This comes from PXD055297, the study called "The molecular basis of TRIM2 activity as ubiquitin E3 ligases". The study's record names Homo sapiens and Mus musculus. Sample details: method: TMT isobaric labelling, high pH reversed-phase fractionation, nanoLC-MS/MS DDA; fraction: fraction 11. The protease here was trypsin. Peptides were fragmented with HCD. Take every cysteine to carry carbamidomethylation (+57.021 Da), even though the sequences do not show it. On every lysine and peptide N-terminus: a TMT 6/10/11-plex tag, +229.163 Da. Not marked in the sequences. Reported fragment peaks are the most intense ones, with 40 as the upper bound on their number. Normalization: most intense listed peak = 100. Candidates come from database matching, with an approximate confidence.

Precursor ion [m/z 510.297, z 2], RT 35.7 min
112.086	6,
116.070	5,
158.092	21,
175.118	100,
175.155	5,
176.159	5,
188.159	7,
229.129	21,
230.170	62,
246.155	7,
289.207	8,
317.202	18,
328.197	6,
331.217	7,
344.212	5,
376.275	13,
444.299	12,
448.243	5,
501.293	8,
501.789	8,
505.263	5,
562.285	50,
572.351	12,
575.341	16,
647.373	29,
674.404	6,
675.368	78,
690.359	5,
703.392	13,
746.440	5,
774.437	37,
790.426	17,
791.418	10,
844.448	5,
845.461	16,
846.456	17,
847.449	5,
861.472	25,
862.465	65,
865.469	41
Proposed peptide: SMGGLVAR
Confidence: very strong, 99%
Mods: only the fixed ones; Chemical formula: C40[13C]4H79N12[15N]O12S; Matched intensity: 63%; Bond coverage: 7 of 7; Precursor neutral mass: 1018.579 Da
Fragment assignments:
m/z 112.086: imm. R-NH3
m/z 158.092: y1-NH3
m/z 175.118: y1
m/z 229.129: y2-NH3
m/z 230.170: tag ion
m/z 246.155: y2
m/z 289.207: a1
m/z 317.202: b1
m/z 328.197: y3-NH3
m/z 448.243: b2
m/z 501.293: precursor-H2O^2
m/z 505.263: b3
m/z 562.285: b4
m/z 572.351: y6
m/z 647.373: a5
m/z 675.368: b5
m/z 703.392: y7
m/z 746.440: a6
m/z 774.437: b6